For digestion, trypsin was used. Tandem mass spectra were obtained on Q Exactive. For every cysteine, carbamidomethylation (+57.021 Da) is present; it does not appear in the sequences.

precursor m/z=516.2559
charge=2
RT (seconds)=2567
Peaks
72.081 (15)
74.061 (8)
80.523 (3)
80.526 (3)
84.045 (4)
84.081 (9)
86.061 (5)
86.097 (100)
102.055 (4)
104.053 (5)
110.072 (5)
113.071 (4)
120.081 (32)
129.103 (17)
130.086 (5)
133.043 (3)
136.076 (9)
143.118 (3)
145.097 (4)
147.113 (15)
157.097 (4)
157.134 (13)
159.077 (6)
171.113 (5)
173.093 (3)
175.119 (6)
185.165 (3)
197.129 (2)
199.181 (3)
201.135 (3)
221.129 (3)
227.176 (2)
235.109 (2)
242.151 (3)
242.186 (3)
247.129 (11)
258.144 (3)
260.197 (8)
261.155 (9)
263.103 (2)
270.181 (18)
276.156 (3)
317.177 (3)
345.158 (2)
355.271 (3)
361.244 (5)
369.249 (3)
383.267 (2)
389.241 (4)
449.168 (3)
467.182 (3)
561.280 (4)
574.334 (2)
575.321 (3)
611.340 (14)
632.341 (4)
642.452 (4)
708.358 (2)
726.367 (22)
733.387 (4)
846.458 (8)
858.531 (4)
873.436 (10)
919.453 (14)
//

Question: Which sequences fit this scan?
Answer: {"GTFDSYTLK": "99%"}

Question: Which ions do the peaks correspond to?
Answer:
m/z 147.113: y1
m/z 260.197: y2
m/z 361.244: y3
m/z 611.340: y5
m/z 726.367: y6
m/z 873.436: y7
m/z 159.077: b2
m/z 129.103: y1-H2O
m/z 130.086: y1-NH3
m/z 242.186: y2-H2O
m/z 708.358: y6-H2O
m/z 235.109: internal FD-CO
m/z 263.103: internal FD
m/z 74.061: imm. T
m/z 84.081: imm. K-NH3
m/z 86.097: imm. L/I
m/z 120.081: imm. F
m/z 136.076: imm. Y
Likely interfering peptide: IGETGWIEK, 2+, precursor 516.77. Ions: b2 171.113, y2 276.156, y3 389.241, y4 575.321, y5 632.341, y6 733.387, y8 919.453